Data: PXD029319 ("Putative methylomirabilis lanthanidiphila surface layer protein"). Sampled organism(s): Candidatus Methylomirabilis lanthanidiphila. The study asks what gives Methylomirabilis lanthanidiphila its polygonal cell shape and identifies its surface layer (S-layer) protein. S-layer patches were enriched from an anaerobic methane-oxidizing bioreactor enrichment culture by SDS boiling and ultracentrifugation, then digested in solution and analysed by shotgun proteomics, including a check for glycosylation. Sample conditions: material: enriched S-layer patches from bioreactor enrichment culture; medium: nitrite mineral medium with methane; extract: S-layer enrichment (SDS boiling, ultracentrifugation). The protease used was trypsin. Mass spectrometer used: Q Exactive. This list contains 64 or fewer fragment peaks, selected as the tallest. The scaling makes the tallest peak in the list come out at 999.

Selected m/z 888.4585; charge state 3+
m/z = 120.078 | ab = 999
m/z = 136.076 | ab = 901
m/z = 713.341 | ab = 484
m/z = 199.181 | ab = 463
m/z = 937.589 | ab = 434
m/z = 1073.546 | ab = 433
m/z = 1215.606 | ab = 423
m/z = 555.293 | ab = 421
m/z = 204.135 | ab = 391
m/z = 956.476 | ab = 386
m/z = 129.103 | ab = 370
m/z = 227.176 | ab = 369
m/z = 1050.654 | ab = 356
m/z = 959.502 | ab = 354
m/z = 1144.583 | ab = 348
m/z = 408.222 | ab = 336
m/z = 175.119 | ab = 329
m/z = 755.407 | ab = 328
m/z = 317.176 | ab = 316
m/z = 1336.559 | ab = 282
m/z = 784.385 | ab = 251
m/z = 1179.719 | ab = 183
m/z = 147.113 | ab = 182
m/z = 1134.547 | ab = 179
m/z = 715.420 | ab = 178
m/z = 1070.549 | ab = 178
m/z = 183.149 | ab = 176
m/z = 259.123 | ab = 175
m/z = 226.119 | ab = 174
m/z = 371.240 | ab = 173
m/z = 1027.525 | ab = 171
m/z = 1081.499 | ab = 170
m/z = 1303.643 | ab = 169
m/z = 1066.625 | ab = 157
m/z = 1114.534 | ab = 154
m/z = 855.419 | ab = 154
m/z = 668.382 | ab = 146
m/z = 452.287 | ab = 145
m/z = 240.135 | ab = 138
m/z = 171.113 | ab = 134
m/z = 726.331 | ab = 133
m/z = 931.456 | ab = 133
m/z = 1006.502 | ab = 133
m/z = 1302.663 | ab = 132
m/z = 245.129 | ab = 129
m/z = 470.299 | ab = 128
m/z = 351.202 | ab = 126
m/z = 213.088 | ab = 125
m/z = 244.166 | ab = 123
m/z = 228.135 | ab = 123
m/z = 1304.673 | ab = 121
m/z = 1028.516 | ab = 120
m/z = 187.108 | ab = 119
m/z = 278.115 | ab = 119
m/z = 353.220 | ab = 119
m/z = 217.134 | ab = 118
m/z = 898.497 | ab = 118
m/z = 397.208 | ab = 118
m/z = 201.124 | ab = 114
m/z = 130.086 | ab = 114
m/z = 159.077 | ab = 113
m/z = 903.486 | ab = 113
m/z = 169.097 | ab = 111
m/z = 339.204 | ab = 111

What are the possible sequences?
LLGSVVANGSFTSQSAANGFSLFGFGK (secure)

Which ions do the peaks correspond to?
120.078 F immonium, 129.103 y(1)-H2O, 130.086 y(1)-NH3, 147.113 y(1), 159.077 internal SA, 171.113 internal LG, 187.108 y(2)-NH3, 199.181 a(2), 201.124 internal SL, 204.135 y(2), 227.176 b(2), 351.202 y(3), 353.220 b(4)-H2O, 408.222 y(4), 452.287 b(5)-H2O, 470.299 b(5), 555.293 y(5), 668.382 y(6), 755.407 y(7), 898.497 b(10), 959.502 y(9), 1073.546 y(10), 1144.583 y(11), 1215.606 y(12), 1302.663 y(13)